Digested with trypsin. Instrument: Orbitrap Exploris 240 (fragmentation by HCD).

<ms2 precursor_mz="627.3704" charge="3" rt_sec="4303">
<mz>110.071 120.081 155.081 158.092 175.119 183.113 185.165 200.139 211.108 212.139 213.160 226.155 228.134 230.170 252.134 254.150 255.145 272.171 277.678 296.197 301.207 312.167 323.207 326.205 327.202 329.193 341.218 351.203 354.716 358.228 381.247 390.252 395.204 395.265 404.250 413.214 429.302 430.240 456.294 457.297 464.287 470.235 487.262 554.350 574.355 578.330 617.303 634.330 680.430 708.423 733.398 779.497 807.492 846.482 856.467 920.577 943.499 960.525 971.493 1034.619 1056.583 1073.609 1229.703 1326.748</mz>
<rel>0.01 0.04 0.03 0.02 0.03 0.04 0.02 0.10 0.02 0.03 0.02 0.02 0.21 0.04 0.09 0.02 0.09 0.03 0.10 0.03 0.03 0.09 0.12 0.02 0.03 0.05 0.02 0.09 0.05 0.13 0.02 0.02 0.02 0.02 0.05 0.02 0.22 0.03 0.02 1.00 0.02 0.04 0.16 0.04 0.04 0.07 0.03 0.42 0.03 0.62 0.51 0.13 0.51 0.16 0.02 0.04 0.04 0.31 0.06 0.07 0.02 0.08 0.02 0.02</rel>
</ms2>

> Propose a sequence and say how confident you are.
(tmt)-AGVPPGVINIVFGTGPR
Confidence in the match: 0.99
Lower-ranked matches: -

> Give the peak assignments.
m/z 120.081: imm. F
m/z 155.081: int(PG)
m/z 158.092: y1-NH3
m/z 175.119: y1
m/z 185.165: int(VI-CO)
m/z 200.139: int(IN-CO)
m/z 213.160: int(VI)
m/z 228.134: int(IN)
m/z 230.170: whole tag
m/z 252.134: int(PPG)
m/z 254.150: int(GVP)
m/z 255.145: y2-NH3
m/z 272.171: y2
m/z 301.207: b1
m/z 312.167: y3-NH3
m/z 327.202: int(VIN)
m/z 329.193: y3
m/z 341.218: int(INI)
m/z 351.203: int(GVPP)
m/z 358.228: b2
m/z 413.214: y4-NH3
m/z 429.302: a3
m/z 430.240: y4
m/z 457.297: b3
m/z 464.287: int(PPGVI)
m/z 470.235: y5-NH3
m/z 487.262: y5
m/z 554.350: b4
m/z 578.330: y11-NH3^2
m/z 617.303: y6-NH3
m/z 634.330: y6
m/z 680.430: a6
m/z 708.423: b6
m/z 733.398: y7
m/z 779.497: a7
m/z 807.492: b7
m/z 846.482: y8
m/z 920.577: b8
m/z 943.499: y9-NH3
m/z 960.525: y9
m/z 1034.619: b9
m/z 1056.583: y10-NH3
m/z 1073.609: y10
m/z 1229.703: y12
m/z 1326.748: y13